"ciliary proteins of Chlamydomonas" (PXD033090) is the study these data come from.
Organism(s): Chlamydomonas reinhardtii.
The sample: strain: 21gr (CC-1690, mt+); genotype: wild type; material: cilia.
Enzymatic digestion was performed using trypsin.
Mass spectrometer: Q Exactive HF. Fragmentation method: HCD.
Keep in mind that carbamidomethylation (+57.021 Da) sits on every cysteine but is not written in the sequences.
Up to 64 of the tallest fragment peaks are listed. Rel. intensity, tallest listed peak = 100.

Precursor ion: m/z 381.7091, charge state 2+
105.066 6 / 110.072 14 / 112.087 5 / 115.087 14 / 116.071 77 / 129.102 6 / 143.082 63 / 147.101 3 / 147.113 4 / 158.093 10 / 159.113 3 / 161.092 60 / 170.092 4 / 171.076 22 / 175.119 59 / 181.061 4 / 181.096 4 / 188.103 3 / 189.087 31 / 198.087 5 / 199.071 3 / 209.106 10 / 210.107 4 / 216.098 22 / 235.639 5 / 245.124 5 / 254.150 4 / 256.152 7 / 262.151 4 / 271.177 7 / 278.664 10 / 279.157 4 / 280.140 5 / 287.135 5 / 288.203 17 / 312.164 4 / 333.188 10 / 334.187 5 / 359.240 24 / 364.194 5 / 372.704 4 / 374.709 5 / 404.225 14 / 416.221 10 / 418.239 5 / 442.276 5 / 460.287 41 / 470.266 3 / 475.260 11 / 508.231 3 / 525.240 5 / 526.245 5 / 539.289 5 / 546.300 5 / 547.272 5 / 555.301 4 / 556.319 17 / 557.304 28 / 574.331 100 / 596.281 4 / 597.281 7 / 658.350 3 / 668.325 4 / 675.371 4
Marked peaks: y1 175.119 | y2 288.203 | y3 359.240 | y4 460.287 | y5 574.331 | b2 189.087 | y1-NH3 158.093 | y2-NH3 271.177 | y4-H2O 442.276 | y5-H2O 556.319 | y5-NH3 557.304 | y5-H2O++ 278.664 | y5-NH3++ 279.157 | y6-NH3 658.350 | b2-H2O 171.076 | a2 161.092 | precursor-H2O++ 372.704 | int. TN-CO 188.103 | int. TN-H2O 198.087 | int. TN 216.098 | int. NTA 287.135 | immonium R-NH3 112.087
Potential peptides:
1) STNTALR 99%
Precursor mass error: +0.6 ppm | Intensity explained: 57% | Cleavages seen: 5 of 6